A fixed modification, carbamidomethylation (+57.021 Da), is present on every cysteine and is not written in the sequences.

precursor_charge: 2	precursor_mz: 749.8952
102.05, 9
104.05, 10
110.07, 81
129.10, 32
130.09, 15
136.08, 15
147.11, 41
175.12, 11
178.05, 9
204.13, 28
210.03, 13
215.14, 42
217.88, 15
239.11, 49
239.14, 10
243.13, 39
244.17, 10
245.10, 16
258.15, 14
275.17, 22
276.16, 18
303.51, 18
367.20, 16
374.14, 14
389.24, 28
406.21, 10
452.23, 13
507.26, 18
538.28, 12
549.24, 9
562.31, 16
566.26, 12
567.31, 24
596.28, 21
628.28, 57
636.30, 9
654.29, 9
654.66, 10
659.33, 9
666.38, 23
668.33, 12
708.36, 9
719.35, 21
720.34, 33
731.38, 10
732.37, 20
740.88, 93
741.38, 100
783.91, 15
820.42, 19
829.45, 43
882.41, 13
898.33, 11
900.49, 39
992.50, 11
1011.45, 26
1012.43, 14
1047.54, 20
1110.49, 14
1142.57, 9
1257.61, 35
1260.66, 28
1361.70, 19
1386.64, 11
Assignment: HTNVNIALETMAGK 90%
Mods: none; Precursor error: +9.9 ppm; Cleavages seen: 11 of 13; Source protein: Probable endonuclease 4 (nfo, A0ABT6TKI4); Protein positions: 137-150; Measured neutral mass: 1497.776 Da; Order not fixed by the main ion series: N3-V4, A7-L8
Annotated peaks:
741.38  p-NH3 2+
740.88  p-H2O 2+
110.07  imm. H
239.11  b2
147.11  y1
129.10  y1-H2O
204.13  y2
1260.66  y12
275.17  y3
1047.54  y10
732.37  b7-H2O
820.42  y8
1361.70  y13
507.26  y5
130.09  y1-NH3
258.15  y3-NH3
452.23  b4
538.28  b10-H2O 2+
668.33  b13-NH3 2+
566.26  b5
992.50  b9
406.21  y4
104.05  imm. M
731.38  y7-H2O
636.30  y6
102.05  imm. E
549.24  b5-NH3
Likely also present: IEDNQAYVSLGYK, charge 2, m/z 750.37; its peaks: b2 243.13, y3 367.20, y5 567.31, y6 666.38, y7 829.45, y10 1142.57, y11 1257.61, y12 1386.64

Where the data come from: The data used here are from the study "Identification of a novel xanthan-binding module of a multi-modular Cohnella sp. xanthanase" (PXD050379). The sample analysed here came from Cohnella sp. Experimental condition: strain: 56 VKM B-36720; genome: JAZDQE000000000; material: culture supernatant (secretome); extract: in-gel tryptic digest. The proteins underwent trypsin digestion. MS/MS on Q Exactive HF, fragmentation by HCD.